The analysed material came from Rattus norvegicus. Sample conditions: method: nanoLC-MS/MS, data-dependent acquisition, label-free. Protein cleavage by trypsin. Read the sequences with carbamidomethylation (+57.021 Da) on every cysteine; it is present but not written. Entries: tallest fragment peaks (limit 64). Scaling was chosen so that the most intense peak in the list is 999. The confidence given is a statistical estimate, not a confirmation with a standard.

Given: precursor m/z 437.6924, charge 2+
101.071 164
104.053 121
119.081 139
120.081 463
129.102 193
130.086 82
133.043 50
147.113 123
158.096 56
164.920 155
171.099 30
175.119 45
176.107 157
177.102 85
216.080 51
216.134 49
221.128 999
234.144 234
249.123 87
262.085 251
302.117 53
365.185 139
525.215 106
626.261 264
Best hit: TFTCMSK
Estimated confidence: almost certain, 99%
Not ruled out: none in contention
Modified residues: only the fixed ones | Elemental formula: C36H59N9O12S2 | Calculated monoisotopic mass: 873.3725 Da | Mass error: -2.5 ppm | Bond coverage: 5 of 6 | Precursor neutral mass: 873.370 Da | Residues whose order the peaks leave open: T1-F2
Peaks accounted for:
101.071 164 unknown
104.053 121 immonium M
119.081 139 unknown
120.081 463 immonium F
129.102 193 y1-H2O+
130.086 82 y1-NH3+
133.043 50 immonium C(cam)
147.113 123 y1+
158.096 56 unknown
164.920 155 unknown
171.099 30 unknown
175.119 45 unknown
176.107 157 unknown
177.102 85 unknown
216.080 51 unknown
216.134 49 y2-H2O+
221.128 999 a2+
234.144 234 y2+
249.123 87 b2+
262.085 251 internal TC
302.117 53 unknown
365.185 139 y3+
525.215 106 y4+
626.261 264 y5+